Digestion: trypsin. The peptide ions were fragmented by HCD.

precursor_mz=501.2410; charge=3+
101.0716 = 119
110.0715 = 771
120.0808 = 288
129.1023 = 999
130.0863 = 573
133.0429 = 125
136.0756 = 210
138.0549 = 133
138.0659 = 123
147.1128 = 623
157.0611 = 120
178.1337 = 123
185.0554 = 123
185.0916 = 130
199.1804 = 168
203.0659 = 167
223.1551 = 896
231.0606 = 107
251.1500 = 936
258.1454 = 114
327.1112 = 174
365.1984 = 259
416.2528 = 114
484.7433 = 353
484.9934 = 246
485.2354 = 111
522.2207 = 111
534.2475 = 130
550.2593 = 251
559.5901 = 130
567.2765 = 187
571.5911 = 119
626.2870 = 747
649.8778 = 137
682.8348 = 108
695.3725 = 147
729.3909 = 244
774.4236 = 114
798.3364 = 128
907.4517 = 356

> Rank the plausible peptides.
HLPSC(cam)PDKGFTDK [near certain]

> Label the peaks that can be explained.
y1 = 147.1128; y5 = 567.2765; y6 = 695.3725; y8 = 907.4517; y9++ = 534.2475; y11++ = 626.2870; y12++ = 682.8348; b2 = 251.1500; y1-H2O = 129.1023; y1-NH3 = 130.0863; a2 = 223.1551; int(PS) = 185.0916; H immonium = 110.0715; F immonium = 120.0808; C(cam) immonium = 133.0429

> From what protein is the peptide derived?
Long-chain fatty acid transport protein 4 (SLC27A4, Q6P1M0), residues 228 to 240.

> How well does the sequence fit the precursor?
Theoretical m/z 501.2416; mass error -1.3 ppm.

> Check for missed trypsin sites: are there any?
1, namely after K8.

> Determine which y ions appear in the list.
y1, y5, y6, y8, y9, y11 and y12.